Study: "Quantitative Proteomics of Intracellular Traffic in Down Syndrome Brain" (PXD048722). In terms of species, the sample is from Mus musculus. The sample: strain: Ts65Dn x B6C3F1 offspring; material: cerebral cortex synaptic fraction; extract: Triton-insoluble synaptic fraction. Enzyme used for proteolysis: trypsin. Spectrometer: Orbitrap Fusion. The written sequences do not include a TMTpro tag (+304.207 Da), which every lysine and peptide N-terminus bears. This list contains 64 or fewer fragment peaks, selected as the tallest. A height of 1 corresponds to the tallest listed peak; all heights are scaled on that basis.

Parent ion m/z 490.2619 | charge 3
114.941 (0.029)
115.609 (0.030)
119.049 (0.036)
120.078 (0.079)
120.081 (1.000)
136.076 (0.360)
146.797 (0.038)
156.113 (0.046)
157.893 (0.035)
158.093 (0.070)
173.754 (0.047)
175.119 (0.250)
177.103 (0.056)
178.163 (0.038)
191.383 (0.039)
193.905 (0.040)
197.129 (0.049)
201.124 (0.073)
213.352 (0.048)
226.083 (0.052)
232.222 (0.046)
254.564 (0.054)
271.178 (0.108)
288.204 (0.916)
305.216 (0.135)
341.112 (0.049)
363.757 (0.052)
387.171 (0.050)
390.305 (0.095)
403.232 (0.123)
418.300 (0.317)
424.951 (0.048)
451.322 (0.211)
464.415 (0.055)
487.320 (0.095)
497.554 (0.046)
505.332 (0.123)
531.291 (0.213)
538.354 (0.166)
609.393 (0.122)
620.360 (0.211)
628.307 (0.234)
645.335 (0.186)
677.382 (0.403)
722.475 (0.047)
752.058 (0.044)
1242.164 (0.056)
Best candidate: LSDGFNGADLR
Confidence: very strong, 99%
Close rivals: none in contention
Chemical formula: C57[13C]7H102N16[15N]2O21; Explained intensity: 68%; Bonds covered: 9 of 10; Protein: 26S proteasome regulatory subunit 10B (Psmc6, P62334); Taxon: Mus musculus; Residues the ladder does not order: G7-A8
Assignments:
120.08: imm F
158.09: y1-NH3
175.12: y1
271.18: y2-NH3
288.20: y2
305.22: whole tag
390.31: a1
403.23: y3
418.30: b1
487.32: b2-H2O
505.33: b2
531.29: y5
620.36: b3
628.31: y6-NH3
645.34: y6
677.38: b4